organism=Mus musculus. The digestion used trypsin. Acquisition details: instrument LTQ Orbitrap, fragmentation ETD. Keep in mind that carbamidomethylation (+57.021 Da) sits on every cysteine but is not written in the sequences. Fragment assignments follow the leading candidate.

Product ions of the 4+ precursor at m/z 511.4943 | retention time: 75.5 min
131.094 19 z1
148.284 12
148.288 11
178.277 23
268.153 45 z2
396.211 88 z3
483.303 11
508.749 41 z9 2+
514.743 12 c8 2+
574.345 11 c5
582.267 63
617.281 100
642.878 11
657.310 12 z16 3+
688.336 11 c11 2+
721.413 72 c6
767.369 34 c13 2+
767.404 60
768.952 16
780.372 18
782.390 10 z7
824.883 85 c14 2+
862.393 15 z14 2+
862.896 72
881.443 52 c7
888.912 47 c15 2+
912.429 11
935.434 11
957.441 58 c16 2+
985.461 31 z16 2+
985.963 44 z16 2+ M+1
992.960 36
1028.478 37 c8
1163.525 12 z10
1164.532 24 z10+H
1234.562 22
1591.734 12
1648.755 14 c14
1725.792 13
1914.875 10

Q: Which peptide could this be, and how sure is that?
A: GFVRPFCM[+15.9949]AYISADQHK, probability 99%

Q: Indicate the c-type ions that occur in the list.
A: c5, c6, c7, c8, c11, c13, c14, c15 and c16.